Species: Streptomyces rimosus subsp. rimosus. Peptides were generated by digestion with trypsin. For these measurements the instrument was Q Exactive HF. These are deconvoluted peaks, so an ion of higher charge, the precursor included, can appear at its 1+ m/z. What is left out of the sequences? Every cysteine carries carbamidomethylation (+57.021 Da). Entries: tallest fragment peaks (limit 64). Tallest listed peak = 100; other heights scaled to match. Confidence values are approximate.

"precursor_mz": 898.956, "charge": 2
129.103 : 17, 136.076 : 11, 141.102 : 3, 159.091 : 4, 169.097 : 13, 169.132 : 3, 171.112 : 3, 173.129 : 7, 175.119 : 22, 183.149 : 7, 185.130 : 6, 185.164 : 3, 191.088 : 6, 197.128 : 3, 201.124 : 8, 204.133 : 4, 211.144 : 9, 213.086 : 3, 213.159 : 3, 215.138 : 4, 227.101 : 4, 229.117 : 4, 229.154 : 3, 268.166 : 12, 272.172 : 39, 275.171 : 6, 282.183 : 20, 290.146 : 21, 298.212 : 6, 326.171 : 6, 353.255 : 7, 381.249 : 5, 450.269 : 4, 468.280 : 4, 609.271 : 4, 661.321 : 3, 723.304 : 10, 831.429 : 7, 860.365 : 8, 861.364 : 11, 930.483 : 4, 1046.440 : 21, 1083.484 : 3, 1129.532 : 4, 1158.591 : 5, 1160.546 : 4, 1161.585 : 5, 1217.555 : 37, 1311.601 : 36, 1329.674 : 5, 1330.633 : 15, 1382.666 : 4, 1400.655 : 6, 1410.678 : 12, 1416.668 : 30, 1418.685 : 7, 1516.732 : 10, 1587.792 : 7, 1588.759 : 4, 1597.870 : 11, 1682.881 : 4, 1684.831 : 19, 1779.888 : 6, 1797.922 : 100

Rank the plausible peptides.
LPAVSLGLWHNFGDDR
P(correct): 99%

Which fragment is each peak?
[(159.091, "Imm-W"), (175.119, "y1"), (183.149, "a2"), (211.144, "b2"), (268.166, "internal PAV"), (282.183, "b3"), (290.146, "y2"), (353.255, "a4"), (381.249, "b4"), (450.269, "b5-H2O"), (468.280, "b5"), (723.304, "y6"), (860.365, "y7"), (1046.440, "y8"), (1416.668, "y12")]